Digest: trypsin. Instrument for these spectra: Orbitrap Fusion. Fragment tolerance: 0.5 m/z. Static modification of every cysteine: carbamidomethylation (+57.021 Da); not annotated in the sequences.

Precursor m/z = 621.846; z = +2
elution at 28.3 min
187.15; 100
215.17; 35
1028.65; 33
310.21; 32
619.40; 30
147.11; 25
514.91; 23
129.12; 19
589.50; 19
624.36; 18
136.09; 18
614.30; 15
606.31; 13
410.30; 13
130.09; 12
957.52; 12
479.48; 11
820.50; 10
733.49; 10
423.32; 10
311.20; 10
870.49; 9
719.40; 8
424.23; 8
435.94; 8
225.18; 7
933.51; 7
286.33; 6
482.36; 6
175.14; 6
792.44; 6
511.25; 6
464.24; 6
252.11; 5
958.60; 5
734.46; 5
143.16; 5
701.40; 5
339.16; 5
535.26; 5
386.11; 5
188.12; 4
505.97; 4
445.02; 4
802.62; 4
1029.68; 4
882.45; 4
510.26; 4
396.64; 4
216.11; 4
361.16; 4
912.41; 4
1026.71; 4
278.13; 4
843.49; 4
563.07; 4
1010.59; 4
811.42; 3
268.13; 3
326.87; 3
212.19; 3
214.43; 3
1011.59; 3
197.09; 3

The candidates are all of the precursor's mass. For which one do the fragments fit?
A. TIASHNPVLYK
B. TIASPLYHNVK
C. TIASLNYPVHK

(A)
Matched b and y fragment ions: 19 for A, 9 for B and 9 for C.

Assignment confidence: 95%
Alternative assignments: TLASHNPVIYK (prob. 5%)
Ion assignments for the leading candidate:
187.15  a2
215.17  b2
1028.65  y9
310.21  y2
619.40  y5
147.11  y1
514.91  y9²⁺
129.12  y1-H2O
624.36  b6
136.09  imm(Y)
606.31  b6-H2O
957.52  y8
479.48  y8²⁺
820.50  b8
733.49  y6
423.32  y3
870.49  y7
933.51  b9
286.33  b3
792.44  a8
958.60  y8 M+1
734.46  y6 M+1
1029.68  y9 M+1
510.26  b5
1010.59  y9-H2O
268.13  b3-H2O
197.09  b2-H2O